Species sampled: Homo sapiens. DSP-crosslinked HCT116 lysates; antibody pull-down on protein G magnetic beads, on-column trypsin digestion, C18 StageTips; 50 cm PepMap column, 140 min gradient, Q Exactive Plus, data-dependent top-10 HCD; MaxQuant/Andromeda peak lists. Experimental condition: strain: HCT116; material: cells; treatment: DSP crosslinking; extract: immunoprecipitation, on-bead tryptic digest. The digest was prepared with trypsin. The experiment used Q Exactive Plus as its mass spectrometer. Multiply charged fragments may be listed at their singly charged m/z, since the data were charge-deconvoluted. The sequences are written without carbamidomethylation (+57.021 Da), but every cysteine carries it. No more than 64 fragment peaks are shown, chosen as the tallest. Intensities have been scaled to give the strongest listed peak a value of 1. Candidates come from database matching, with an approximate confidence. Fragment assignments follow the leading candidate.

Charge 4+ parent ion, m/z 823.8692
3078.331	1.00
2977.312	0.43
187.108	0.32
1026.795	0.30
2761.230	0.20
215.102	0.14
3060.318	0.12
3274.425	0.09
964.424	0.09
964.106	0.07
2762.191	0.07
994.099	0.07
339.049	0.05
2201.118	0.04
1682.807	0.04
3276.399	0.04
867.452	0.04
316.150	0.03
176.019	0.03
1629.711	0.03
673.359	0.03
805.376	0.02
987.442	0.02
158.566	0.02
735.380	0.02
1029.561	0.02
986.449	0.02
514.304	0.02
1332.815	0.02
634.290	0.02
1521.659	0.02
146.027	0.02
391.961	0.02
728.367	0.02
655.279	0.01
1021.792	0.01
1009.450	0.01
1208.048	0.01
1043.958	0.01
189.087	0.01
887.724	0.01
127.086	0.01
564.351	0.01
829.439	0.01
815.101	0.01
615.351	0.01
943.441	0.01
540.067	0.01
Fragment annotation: 564.351 = y4+; 867.452 = y7+ +SSE; 1682.807 = y13+; 986.449 = y16++ +SSD; 1043.958 = y17++ +D; 2761.230 = y23+; 964.106 = y24+++ +E; 2977.312 = y25+ +S; 3078.331 = y26+ +T; 1026.795 = y26+++; 215.102 = b2+ +DV; 316.150 = b3+ +T; 3060.318 = y26-H2O+; 187.108 = a2+; 189.087 = internal TS
Putative peptide: DVTSETSCPTKDSSDDRQTWESSEILYR
Confidence in the match: 90%
PTMs: only the fixed ones | Precursor mass error: +0.1 ppm | Explained intensity: 75% | Bond coverage: 9 of 27 | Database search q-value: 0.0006 | Protein match: PDZ domain-containing protein 8 (PDZD8, Q8NEN9) | Position in protein: 660-687 | Protein's organism: Homo sapiens | Precursor neutral mass: 3291.448 Da | Residues whose order the peaks leave open: D1-V2, T6-K11, S13-D15, D16-E21, S22-E24, I25-R28